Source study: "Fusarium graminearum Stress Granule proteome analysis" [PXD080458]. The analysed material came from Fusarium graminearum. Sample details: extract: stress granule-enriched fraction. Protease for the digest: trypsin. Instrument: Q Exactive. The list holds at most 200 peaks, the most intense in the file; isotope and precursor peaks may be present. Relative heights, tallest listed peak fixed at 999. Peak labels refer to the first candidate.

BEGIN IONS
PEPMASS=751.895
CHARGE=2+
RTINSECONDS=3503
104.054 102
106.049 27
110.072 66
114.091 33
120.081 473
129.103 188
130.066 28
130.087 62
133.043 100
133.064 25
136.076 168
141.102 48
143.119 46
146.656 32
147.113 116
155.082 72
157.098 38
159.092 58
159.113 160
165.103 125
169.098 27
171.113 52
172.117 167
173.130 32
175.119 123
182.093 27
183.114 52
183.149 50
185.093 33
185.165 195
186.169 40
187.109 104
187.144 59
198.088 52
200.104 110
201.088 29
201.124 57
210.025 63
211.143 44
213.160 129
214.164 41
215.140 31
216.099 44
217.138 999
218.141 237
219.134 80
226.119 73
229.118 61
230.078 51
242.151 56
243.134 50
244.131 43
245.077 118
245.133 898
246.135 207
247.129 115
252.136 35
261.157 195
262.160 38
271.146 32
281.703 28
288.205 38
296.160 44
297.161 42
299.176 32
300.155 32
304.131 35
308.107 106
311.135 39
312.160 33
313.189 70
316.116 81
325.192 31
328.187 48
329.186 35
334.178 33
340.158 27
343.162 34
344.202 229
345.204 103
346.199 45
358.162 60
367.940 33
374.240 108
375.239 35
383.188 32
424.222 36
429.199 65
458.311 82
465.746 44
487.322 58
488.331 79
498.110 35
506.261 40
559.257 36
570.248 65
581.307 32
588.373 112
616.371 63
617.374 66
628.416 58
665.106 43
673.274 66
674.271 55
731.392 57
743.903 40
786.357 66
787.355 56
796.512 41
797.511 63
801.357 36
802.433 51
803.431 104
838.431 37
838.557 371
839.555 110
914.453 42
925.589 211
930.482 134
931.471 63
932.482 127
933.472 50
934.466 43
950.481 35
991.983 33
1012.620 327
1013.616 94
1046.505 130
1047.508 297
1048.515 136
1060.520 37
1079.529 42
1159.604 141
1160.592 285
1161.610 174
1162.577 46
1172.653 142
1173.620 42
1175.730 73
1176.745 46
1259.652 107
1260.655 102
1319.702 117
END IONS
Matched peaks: 147.113 y1 | 261.157 y2 | 374.240 y3 | 487.322 y4 | 616.371 y5 | 731.392 y6 | 802.433 y7 | 931.471 y8 | 1046.505 y9 | 1159.604 y10 | 245.133 b2 | 344.202 b3 | 129.103 y1-H2O | 130.087 y1-NH3 | 244.131 y2-NH3 | 914.453 y8-NH3 | 217.138 a2 | 316.116 int(DEA) | 328.187 int(VLD) | 358.162 int(LDE) | 429.199 int(LDEA) | 104.054 M immonium | 218.141 a2 iso1 | 246.135 b2 iso1 | 262.160 y2 iso1 | 345.204 b3 iso1 | 375.239 y3 iso1
Sequence: MLVLDEADELLNK (99%)
Mods: none
Molecular formula: C65H111N15O23S
Calculated monoisotopic mass: 1501.7698 Da
Bonds covered: 11 of 12
Organism: Gibberella zeae
Measured neutral mass: 1501.775 Da